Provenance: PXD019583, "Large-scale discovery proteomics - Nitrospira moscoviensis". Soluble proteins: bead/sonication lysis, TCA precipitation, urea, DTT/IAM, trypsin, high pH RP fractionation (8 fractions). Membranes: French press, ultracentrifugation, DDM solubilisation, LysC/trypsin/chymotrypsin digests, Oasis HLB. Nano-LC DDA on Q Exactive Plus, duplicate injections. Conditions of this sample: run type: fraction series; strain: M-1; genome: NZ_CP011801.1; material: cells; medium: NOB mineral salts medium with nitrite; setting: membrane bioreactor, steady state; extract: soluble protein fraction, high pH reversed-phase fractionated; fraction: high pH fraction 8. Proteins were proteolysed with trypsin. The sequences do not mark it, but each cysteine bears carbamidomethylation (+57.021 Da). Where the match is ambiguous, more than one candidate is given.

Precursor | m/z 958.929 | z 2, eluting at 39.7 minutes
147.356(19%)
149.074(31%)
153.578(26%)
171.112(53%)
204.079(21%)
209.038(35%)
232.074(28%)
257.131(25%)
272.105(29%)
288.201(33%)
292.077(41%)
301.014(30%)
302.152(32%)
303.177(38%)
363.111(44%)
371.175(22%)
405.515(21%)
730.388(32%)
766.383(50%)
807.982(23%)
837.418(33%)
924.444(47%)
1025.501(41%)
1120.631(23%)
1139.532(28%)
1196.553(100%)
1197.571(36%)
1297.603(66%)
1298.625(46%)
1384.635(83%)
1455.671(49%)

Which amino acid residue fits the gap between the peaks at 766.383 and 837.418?
Observed difference: 71.035. Matching residue: alanine (A). Residue mass: 71.037.

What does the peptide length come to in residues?
Length: 20 residues.

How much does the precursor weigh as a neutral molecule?
Neutral mass = 2 × (m/z − 1.00728) = 1915.843 Da.

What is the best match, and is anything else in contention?
1. AVMCASTGNTSASAAAYGAR - 99%

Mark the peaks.
y3	303.18
y8	766.38
y9	837.42
y10	924.44
y11	1025.50
y12	1139.53
y13	1196.55
y14	1297.60
y15	1384.64
y16	1455.67
b2	171.11
b3	302.15
int(CA-CO)	204.08
int(CA)	232.07
int(MC)	292.08
int(MCA)	363.11

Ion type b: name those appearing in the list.
b2 and b3.

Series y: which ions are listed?
y3, y8, y9, y10, y11, y12, y13, y14, y15 and y16.